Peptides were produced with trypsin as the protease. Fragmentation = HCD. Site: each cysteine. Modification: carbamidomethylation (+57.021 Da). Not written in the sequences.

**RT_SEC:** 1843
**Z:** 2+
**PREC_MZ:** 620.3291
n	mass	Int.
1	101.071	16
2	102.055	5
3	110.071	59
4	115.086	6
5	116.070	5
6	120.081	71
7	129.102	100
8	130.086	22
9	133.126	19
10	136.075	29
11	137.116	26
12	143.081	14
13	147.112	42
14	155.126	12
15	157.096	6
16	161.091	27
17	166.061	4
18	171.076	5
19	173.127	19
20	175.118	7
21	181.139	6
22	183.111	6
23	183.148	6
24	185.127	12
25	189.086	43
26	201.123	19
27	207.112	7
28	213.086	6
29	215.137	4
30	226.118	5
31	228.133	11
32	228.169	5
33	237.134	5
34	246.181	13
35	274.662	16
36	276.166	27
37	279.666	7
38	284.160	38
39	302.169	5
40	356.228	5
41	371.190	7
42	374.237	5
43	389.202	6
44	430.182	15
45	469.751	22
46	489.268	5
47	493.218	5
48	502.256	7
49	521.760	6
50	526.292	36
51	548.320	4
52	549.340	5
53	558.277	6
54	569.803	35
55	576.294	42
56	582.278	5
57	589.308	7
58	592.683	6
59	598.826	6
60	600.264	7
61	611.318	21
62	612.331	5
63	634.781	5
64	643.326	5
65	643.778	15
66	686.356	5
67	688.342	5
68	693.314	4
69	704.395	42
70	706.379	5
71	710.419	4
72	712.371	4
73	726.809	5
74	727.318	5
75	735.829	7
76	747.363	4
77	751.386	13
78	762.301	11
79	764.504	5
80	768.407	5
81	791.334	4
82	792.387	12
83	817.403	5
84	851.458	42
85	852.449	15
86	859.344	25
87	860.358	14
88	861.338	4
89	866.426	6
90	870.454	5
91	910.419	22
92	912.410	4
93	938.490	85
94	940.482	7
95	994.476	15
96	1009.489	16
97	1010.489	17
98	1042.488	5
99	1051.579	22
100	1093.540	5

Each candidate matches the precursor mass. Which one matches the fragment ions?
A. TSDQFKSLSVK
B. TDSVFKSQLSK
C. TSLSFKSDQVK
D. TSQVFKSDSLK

Which one? C, TSLSFKSDQVK. Matched ions (b and y): 8 for A, 3 for B, 19 for C and 6 for D.

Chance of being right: 99%
What each peak is: imm Q = 101.07; imm F = 120.08; y1-18 = 129.10; y1-17 = 130.09; y1 = 147.11; a2 = 161.09; b2-18 = 171.08; internal SL-28 = 173.13; internal SL-18 = 183.11; b2 = 189.09; internal SL = 201.12; internal QV = 228.13; y2-18 = 228.17; y2 = 246.18; b3-18 = 284.16; b3 = 302.17; y3-18 = 356.23; b4-18 = 371.19; y3 = 374.24; b4 = 389.20; y8^2 = 469.75; y4 = 489.27; y9^2 = 526.29; y5-18 = 558.28; y10^2 = 569.80; y5 = 576.29; parent-18^2 = 611.32; y6 = 704.40; b7 = 751.39; y7 = 851.46; b8 = 866.43; y8 = 938.49; b9 = 994.48; y9 = 1051.58; b10 = 1093.54